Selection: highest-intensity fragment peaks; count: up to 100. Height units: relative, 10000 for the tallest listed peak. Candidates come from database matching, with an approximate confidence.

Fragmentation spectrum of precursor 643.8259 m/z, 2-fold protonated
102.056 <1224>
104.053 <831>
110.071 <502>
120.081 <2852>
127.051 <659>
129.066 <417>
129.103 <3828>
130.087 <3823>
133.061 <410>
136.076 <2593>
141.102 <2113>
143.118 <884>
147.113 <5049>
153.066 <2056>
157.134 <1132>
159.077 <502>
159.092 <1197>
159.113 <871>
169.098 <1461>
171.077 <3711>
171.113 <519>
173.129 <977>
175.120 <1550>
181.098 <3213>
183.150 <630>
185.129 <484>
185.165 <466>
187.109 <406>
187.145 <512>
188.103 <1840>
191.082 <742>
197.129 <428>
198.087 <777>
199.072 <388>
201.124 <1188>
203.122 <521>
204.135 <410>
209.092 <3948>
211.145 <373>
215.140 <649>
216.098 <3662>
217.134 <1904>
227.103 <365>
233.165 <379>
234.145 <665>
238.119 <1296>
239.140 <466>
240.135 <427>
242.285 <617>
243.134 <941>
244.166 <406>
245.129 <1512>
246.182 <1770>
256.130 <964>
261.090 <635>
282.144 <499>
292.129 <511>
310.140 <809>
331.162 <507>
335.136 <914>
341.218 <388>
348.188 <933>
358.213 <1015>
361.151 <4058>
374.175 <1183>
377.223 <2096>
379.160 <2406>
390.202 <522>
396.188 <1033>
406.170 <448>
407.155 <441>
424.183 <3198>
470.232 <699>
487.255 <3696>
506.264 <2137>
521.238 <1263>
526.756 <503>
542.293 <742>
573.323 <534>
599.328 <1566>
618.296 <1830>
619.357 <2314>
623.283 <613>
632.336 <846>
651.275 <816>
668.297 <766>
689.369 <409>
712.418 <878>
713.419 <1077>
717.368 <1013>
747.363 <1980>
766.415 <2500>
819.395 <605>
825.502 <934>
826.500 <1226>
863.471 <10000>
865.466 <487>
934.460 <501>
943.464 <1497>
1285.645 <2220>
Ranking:
1. [Gln->pyro-Glu]-QPTNPFLEMVK (99%)
Mods: cyclisation to pyroglutamate on the N-terminus | Chemical formula: C59H91N13O17S | Monoisotopic mass: 1285.6377 Da | Precursor error: -0.3 ppm | Bonds covered: 8 of 10 | Species: Homo sapiens
Fragment ions:
  147.113 y(1)
  246.182 y(2)
  377.223 y(3)
  506.264 y(4)
  766.415 y(6)
  863.471 y(7)
  209.092 b(2)
  310.140 b(3)
  424.183 b(4)
  521.238 b(5)
  129.103 y(1)-H2O
  130.087 y(1)-NH3
  191.082 b(2)-H2O
  292.129 b(3)-H2O
  406.170 b(4)-H2O
  407.155 b(4)-NH3
  651.275 b(6)-NH3
  181.098 a(2)
  282.144 a(3)
  396.188 a(4)
  358.213 int. PFL
  374.175 int. LEM
  390.202 int. FLE
  487.255 int. PFLE
  618.296 int. PFLEM
  717.368 int. PFLEMV
  102.056 Imm-E
  104.053 Imm-M
  120.081 Imm-F

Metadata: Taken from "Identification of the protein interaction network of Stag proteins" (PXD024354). Species: Homo sapiens. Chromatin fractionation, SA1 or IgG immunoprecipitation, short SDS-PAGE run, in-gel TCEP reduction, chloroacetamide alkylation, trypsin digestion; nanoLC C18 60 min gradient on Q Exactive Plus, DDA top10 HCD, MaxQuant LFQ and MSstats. The sample: strain: HCT116 RAD21-mAID-mClover OsTIR1; material: chromatin-bound protein immunoprecipitate. The enzyme used for digestion was trypsin. Charge deconvolution was applied to those fragments whose charge was readable.